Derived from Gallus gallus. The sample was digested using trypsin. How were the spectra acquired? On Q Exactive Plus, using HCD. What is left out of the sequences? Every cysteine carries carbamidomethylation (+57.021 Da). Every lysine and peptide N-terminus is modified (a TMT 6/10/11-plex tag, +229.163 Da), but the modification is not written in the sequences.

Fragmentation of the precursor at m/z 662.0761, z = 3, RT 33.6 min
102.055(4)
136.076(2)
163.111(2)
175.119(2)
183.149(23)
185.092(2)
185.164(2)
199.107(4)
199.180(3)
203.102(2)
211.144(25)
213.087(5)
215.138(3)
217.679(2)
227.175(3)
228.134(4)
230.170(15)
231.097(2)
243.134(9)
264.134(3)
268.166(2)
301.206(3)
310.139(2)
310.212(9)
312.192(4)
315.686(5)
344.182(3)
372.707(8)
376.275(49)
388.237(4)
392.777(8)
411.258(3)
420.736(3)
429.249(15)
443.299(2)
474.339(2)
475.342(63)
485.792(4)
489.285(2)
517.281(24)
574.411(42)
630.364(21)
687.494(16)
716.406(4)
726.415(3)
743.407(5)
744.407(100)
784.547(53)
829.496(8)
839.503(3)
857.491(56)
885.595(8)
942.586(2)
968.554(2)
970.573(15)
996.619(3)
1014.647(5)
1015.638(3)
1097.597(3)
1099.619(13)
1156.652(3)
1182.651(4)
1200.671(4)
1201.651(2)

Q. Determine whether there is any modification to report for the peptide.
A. Nope.

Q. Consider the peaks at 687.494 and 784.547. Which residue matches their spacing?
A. The observed gap, 97.053, agrees with the residue mass of proline (P), 97.053.

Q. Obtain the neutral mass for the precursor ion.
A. The calculation (m/z − 1.00728) × 3 returns 1983.206 Da.

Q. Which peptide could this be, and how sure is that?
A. ASELNLLETPLVVK
Assignment confidence: 0.99

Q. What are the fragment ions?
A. 102.055 is E immonium; 183.149 is int. PL-CO; 199.107 is int. TP; 199.180 is int. LL-CO; 203.102 is int. ET-CO; 211.144 is int. PL; 213.087 is int. ET-H2O; 215.138 is int. EL-CO; 227.175 is int. LL; 228.134 is int. LN; 230.170 is intact tag; 231.097 is int. ET; 243.134 is int. EL; 301.206 is b1+; 310.212 is int. PLV; 312.192 is int. TPL; 344.182 is int. LET; 376.275 is y1+; 388.237 is b2+; 392.777 is y5++; 411.258 is int. TPLV; 443.299 is y6++; 475.342 is y2+; 489.285 is a3+; 517.281 is b3+; 574.411 is y3+; 630.364 is b4+; 687.494 is y4+; 744.407 is b5+; 784.547 is y5+; 829.496 is a6+; 857.491 is b6+; 885.595 is y6+; 970.573 is b7+; 996.619 is y7-H2O+; 1099.619 is b8+; 1182.651 is b9-H2O+; 1200.671 is b9+

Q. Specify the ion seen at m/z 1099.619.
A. Identity of m/z 1099.619: b8+ - the first 8 residues (ASELNLLE), charge 1+.

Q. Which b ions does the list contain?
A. b1, b2, b3, b4, b5, b6, b7, b8 and b9.

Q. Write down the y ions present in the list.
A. y1, y2, y3, y4, y5 and y6.

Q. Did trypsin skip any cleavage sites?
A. It has none.